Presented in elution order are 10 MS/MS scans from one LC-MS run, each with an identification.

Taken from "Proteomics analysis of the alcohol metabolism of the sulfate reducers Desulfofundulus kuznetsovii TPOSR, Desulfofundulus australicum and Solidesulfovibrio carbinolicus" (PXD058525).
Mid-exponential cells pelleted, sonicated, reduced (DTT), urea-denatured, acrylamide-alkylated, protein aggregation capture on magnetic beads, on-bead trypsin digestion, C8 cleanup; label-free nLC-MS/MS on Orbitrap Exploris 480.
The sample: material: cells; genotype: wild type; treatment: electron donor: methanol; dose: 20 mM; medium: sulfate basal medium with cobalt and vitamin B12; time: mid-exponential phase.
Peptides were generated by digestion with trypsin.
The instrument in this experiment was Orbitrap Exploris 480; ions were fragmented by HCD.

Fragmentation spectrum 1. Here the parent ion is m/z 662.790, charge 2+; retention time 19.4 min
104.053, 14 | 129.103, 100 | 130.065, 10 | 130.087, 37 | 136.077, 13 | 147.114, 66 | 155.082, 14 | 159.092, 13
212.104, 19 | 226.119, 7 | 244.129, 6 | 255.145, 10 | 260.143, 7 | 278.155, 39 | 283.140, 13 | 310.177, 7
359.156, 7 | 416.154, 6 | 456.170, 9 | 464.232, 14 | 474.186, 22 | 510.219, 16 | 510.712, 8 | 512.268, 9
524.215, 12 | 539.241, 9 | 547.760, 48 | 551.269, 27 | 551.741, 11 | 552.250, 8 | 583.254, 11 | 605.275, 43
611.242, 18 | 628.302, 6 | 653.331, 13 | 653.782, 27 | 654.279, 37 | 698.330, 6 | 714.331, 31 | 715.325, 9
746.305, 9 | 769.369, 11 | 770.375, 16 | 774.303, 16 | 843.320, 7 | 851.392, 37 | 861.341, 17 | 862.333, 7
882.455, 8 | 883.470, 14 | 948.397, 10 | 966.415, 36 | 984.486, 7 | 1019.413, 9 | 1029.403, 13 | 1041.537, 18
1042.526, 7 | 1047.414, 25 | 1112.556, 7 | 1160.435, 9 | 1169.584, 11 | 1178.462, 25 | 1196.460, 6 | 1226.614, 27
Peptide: DDKDHYSWMK (confidence 99%)
Fragment matches: 104.05 (imm(M)), 129.10 (y1-H2O), 130.09 (y1-NH3), 136.08 (imm(Y)), 147.11 (y1), 159.09 (imm(W)), 244.13 (DK internal), 260.14 (y2-H2O), 278.16 (y2), 359.16 (b3), 456.17 (b4-H2O), 464.23 (y3), 474.19 (b4), 524.22 (b8²⁺), 539.24 (y8-NH3²⁺), 547.76 (y8²⁺), 551.27 (y4), 605.28 (y9²⁺), 611.24 (b5), 653.78 (prec-H2O²⁺), 654.28 (prec-NH3²⁺), 714.33 (y5), 774.30 (b6), 843.32 (b7-H2O), 851.39 (y6), 861.34 (b7), 948.40 (y7-H2O), 966.42 (y7), 1029.40 (b8-H2O), 1047.41 (b8), 1160.44 (b9-H2O), 1178.46 (b9)

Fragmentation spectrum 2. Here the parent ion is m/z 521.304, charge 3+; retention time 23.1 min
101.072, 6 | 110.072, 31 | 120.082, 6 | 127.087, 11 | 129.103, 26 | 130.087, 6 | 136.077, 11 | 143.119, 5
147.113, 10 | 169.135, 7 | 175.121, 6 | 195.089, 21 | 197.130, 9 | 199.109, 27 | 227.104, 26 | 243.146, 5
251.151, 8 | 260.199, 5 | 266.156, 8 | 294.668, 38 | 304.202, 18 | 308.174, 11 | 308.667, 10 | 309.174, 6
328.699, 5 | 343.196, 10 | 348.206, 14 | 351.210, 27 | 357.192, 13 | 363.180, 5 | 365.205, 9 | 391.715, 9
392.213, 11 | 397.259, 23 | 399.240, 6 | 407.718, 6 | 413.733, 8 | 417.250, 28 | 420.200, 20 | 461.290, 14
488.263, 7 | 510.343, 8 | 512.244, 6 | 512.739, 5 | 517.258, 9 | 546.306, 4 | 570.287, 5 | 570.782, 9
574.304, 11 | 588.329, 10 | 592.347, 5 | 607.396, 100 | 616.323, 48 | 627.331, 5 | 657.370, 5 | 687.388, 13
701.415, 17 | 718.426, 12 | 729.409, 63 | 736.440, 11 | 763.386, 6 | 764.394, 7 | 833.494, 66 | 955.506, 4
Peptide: GPQHPVLPEPLHLK (confidence 99%)
Fragment matches: 101.07 (imm(Q)), 110.07 (imm(H)), 127.09 (a2), 129.10 (y1-H2O), 130.09 (y1-NH3), 147.11 (y1), 169.14 (PV-CO internal), 197.13 (PV internal), 199.11 (PE-CO internal), 227.10 (PE internal), 251.15 (LH internal), 260.20 (y2), 304.20 (y5²⁺), 308.67 (b6²⁺), 348.21 (PLH internal), 363.18 (PQH internal), 365.21 (b7²⁺), 397.26 (y3), 413.73 (b8²⁺), 417.25 (y7²⁺), 420.20 (b4), 461.29 (PLHL internal), 510.34 (y4), 517.26 (b5), 574.30 (PEPLH internal), 588.33 (a6), 607.40 (y5), 616.32 (b6), 687.39 (PEPLHL internal), 701.42 (a7), 718.43 (y6-H2O), 729.41 (b7), 736.44 (y6), 833.49 (y7), 955.51 (b9)

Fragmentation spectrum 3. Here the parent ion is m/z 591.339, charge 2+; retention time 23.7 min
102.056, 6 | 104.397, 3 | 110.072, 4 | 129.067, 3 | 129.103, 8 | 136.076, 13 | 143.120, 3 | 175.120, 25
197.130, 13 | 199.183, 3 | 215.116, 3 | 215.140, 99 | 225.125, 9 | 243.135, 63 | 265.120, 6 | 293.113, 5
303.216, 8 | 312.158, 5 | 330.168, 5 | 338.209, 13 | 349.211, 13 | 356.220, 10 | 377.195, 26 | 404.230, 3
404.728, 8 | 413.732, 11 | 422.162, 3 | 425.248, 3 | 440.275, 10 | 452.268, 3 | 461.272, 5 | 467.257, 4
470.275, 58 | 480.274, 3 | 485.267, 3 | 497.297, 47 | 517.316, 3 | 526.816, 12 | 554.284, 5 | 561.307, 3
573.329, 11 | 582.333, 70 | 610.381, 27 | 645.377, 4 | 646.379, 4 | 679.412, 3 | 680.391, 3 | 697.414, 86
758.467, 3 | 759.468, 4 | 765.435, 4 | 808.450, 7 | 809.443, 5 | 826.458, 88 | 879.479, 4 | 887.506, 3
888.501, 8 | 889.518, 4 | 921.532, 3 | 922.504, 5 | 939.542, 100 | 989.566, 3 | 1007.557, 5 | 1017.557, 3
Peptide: EILESLGHKR (confidence 99%)
Fragment matches: 102.06 (a1), 110.07 (imm(H)), 175.12 (y1), 215.14 (a2), 225.13 (b2-H2O), 243.14 (b2), 303.22 (y2), 312.16 (LES-H2O internal), 330.17 (LES internal), 338.21 (b3-H2O), 349.21 (y6²⁺), 356.22 (b3), 404.73 (y7-H2O²⁺), 413.73 (y7²⁺), 440.28 (y3), 461.27 (y8-H2O²⁺), 467.26 (b4-H2O), 470.28 (y8²⁺), 480.27 (y4-NH3), 485.27 (b4), 497.30 (y4), 526.82 (y9²⁺), 554.28 (b5-H2O), 582.33 (prec-H2O²⁺), 610.38 (y5), 680.39 (y6-NH3), 697.41 (y6), 808.45 (y7-H2O), 826.46 (y7), 921.53 (y8-H2O), 939.54 (y8), 1007.56 (b9)

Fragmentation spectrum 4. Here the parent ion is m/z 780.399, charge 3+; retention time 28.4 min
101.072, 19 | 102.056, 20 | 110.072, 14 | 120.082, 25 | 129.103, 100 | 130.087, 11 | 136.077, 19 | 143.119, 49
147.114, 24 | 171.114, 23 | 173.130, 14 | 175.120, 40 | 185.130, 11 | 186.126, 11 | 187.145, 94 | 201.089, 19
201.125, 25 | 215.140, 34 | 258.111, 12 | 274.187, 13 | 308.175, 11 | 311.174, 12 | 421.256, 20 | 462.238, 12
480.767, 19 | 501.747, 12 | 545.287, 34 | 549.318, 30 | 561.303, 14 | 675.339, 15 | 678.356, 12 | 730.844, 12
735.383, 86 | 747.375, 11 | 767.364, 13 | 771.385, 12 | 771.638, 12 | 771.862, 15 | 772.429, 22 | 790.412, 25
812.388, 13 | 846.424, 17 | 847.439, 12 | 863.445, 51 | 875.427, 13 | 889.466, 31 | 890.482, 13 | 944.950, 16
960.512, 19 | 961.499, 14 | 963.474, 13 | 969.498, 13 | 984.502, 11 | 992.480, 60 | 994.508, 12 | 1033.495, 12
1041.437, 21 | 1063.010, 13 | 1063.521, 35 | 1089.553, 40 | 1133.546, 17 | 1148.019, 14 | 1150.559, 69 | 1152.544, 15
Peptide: LTFKDGQVAEVSAEQGEQFVR isolated at M+1 (confidence 99%)
Fragment matches: 101.07 (imm(Q)), 102.06 (imm(E)), 120.08 (imm(F)), 143.12 (VA-CO internal), 171.11 (VA internal), 175.12 (y1), 187.15 (a2), 201.09 (AE internal), 215.14 (b2), 258.11 (EQ internal), 274.19 (y2), 421.26 (y3), 480.77 (b9²⁺), 545.29 (b10²⁺), 549.32 (y4), 678.36 (y5), 735.38 (y6), 790.41 (b7), 846.42 (y7-NH3), 863.45 (y7), 889.47 (b8), 960.51 (b9), 992.48 (y8), 1063.52 (y9), 1089.55 (b10), 1150.56 (y10)

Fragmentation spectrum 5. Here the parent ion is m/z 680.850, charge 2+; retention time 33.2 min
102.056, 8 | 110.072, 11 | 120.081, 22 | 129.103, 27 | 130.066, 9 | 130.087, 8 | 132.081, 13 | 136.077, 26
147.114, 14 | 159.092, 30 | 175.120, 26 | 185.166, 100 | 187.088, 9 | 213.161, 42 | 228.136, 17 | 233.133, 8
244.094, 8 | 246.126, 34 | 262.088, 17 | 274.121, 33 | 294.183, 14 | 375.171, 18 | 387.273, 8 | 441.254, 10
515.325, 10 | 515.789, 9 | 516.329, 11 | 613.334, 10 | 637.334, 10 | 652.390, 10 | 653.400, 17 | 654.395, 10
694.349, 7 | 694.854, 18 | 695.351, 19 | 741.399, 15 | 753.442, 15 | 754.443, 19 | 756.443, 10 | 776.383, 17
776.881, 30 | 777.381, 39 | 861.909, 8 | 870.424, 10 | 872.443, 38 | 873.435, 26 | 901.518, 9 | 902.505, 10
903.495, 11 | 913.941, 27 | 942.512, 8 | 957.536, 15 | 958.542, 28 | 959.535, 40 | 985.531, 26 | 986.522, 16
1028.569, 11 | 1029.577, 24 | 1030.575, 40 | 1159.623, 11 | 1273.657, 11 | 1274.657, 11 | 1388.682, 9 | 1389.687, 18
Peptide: INM(ox)IMQTAFFK isolated at M+1 (confidence 99%)
Fragment matches: 120.08 (imm(F)), 129.10 (y1-H2O), 130.09 (y1-NH3), 147.11 (y1), 228.14 (b2), 294.18 (y2), 375.17 (b3), 441.25 (y3), 613.33 (y5), 741.40 (y6), 872.44 (y7), 985.53 (y8)

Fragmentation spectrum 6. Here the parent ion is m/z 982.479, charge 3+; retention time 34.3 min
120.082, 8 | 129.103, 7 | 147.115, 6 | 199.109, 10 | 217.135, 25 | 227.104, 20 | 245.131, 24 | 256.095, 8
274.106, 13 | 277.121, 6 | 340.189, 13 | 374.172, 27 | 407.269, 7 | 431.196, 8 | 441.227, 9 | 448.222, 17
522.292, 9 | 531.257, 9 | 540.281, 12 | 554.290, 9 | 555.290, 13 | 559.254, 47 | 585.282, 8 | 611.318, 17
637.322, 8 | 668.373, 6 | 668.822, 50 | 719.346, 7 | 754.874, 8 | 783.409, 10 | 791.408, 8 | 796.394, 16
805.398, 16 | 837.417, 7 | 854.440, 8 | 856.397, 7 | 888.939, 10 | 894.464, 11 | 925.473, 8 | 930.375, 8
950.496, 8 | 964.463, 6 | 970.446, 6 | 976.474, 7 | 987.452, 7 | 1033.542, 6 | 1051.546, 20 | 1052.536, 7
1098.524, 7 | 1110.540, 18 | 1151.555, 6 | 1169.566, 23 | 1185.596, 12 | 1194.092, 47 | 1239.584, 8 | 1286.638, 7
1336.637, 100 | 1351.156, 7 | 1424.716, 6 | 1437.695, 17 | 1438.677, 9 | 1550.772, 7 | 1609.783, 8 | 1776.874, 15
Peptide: PFEGQPAENKAPELTPEESGSLDDFLK (confidence 99%)
Fragment matches: 120.08 (imm(F)), 129.10 (y1-H2O), 147.12 (y1), 199.11 (TP internal), 217.14 (a2), 227.10 (PE internal), 245.13 (b2), 256.10 (ESG-H2O internal), 274.11 (ESG internal), 277.12 (FE internal), 340.19 (PEL internal), 374.17 (b3), 407.27 (y3), 431.20 (b4), 522.29 (y4), 531.26 (a5), 540.28 (PAENK internal), 559.25 (b5), 585.28 (b11²⁺), 611.32 (PAENKA internal), 637.32 (y5), 668.82 (y12²⁺), 719.35 (y13²⁺), 754.87 (b14²⁺), 796.39 (b15-H2O²⁺), 805.40 (b15²⁺), 856.40 (b8), 888.94 (y16²⁺), 894.46 (y8), 964.46 (y9-NH3), 970.45 (b9), 976.47 (prec-H2O³⁺), 1098.52 (b10), 1110.54 (y10), 1151.56 (b11-H2O), 1169.57 (b11), 1185.60 (y22-NH3²⁺), 1194.09 (y22²⁺), 1239.58 (y11), 1286.64 (y24²⁺), 1336.64 (y12), 1351.16 (y25²⁺), 1437.70 (y13), 1550.77 (y14), 1609.78 (b15), 1776.87 (y16)

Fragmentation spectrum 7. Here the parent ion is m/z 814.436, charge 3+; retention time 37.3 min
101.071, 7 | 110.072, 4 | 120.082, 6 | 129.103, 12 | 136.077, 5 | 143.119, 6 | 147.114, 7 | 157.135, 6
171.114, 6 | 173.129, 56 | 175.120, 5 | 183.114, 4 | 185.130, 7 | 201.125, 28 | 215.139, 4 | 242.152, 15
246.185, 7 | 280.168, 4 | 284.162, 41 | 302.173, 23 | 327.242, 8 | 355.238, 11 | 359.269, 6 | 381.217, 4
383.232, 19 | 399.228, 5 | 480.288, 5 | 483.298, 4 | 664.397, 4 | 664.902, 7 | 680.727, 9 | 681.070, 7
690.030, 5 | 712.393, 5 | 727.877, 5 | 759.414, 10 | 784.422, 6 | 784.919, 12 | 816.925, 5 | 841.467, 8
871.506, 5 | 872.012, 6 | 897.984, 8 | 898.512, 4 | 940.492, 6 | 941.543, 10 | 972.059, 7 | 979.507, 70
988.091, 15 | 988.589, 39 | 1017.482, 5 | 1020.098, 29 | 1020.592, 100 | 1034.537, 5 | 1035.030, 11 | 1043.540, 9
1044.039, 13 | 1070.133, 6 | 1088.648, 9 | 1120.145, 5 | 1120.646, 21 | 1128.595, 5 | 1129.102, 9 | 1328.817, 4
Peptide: LAGLQPLDDFGTRDPQLSEIVR isolated at M+1 (confidence 90%)
Fragment matches: 101.07 (imm(Q)), 120.08 (imm(F)), 157.14 (a2), 175.12 (y1), 185.13 (b2), 242.15 (b3), 327.24 (a4), 355.24 (b4), 483.30 (b5), 759.41 (y13²⁺), 816.93 (y14²⁺), 941.54 (y8), 979.51 (y17²⁺), 1034.54 (y18-H2O²⁺), 1035.03 (y18-NH3²⁺), 1043.54 (y18²⁺), 1044.04 (y18²⁺ 13C), 1128.60 (y20²⁺), 1129.10 (y20²⁺ 13C)

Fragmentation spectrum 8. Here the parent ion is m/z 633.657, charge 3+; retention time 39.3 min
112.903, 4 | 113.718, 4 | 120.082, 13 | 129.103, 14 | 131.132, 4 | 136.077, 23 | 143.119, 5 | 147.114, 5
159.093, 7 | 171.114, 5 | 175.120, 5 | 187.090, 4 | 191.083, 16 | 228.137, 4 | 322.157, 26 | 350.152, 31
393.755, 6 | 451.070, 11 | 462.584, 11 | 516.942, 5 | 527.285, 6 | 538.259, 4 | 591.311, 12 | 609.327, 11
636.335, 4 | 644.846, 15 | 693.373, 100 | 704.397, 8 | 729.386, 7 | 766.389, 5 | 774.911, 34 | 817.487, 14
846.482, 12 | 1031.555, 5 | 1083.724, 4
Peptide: YWYPAGGMADLAASLRR isolated at M+1 (confidence 90%)
Fragment matches: 136.08 (imm(Y)), 159.09 (imm(W)), 175.12 (y1), 322.16 (a2), 350.15 (b2), 393.76 (y7²⁺), 462.58 (y14³⁺), 516.94 (y15³⁺), 609.33 (y12²⁺), 636.34 (y13-NH3²⁺), 644.85 (y13²⁺), 693.37 (y14²⁺), 766.39 (y15-NH3²⁺), 774.91 (y15²⁺)

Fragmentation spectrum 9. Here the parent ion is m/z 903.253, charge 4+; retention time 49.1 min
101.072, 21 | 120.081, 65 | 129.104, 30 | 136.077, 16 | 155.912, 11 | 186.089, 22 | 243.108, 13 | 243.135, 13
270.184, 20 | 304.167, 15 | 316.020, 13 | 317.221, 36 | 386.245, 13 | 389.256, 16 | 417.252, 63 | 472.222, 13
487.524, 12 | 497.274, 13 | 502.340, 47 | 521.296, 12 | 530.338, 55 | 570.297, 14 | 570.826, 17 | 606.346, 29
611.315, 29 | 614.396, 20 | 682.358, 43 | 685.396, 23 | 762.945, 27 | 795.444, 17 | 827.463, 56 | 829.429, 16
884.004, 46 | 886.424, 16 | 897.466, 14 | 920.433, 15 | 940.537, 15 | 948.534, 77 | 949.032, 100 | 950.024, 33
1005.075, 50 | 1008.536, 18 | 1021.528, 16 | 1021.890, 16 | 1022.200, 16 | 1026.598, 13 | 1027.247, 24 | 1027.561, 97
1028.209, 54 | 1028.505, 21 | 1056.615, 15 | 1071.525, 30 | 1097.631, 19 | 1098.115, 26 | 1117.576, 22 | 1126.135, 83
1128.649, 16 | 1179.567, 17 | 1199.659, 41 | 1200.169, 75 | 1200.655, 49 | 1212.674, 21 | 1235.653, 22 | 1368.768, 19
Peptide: IGVFLPLTGQNAFGGQLELEGVQLAAKENPTVLGK isolated at M+1 (confidence 85%); other (confidence 15%)
Fragment matches: 101.07 (imm(Q)), 120.08 (imm(F)), 129.10 (y1-H2O), 243.11 (GGQ internal), 270.18 (b3), 304.17 (GVF internal), 317.22 (y3), 389.26 (a4), 417.25 (b4), 497.27 (PLTGQ internal), 502.34 (a5), 530.34 (b5), 614.40 (y6), 762.95 (y15²⁺), 827.46 (y16²⁺), 884.00 (y17²⁺), 948.53 (y18²⁺), 949.03 (y18²⁺ 13C), 1005.08 (y19²⁺), 1026.60 (b10), 1056.62 (y10), 1126.14 (y22²⁺), 1199.66 (y23²⁺), 1200.17 (y23²⁺ 13C)

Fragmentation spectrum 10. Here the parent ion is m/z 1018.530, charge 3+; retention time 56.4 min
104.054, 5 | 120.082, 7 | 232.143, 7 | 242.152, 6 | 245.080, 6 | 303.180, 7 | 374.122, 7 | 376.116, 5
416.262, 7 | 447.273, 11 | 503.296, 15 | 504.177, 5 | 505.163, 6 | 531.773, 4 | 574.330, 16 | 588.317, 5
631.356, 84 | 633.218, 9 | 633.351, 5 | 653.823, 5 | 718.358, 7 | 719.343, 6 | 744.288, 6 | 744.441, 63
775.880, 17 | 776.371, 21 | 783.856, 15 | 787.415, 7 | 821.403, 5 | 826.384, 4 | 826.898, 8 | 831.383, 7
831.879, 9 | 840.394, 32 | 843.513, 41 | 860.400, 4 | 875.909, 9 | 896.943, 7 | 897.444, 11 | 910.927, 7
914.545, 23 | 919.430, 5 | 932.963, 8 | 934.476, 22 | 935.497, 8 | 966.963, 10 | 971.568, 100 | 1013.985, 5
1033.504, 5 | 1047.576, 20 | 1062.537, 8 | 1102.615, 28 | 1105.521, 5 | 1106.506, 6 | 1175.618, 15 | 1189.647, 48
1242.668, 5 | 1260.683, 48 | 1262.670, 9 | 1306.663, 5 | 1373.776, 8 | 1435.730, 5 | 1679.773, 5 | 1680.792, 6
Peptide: LPHVPDGAFIQMEDEIASMGAVIGASLAGR isolated at M+1 (confidence 90%)
Fragment matches: 104.05 (imm(M)), 120.08 (imm(F)), 232.14 (y2), 242.15 (IQ internal), 245.08 (ED internal), 303.18 (y3), 374.12 (EDE internal), 376.12 (MED internal), 416.26 (y4), 447.27 (b4), 503.30 (y5), 504.18 (QMED internal), 505.16 (MEDE internal), 574.33 (y6), 588.32 (b11²⁺), 631.36 (y7), 653.82 (b12²⁺), 718.36 (b13²⁺), 744.44 (y8), 775.88 (b14²⁺), 787.42 (b8), 831.38 (b15-H2O²⁺), 831.88 (b15-NH3²⁺), 840.39 (b15²⁺), 843.51 (y9), 896.94 (b16²⁺), 897.44 (b16²⁺ 13C), 914.55 (y10), 934.48 (b9), 966.96 (b18-H2O²⁺), 971.57 (y11), 1047.58 (b10), 1102.62 (y12), 1105.52 (b21²⁺), 1175.62 (b11), 1189.65 (y13), 1242.67 (y14-H2O), 1260.68 (y14), 1306.66 (b12), 1373.78 (y15), 1435.73 (b13), 1679.77 (b15)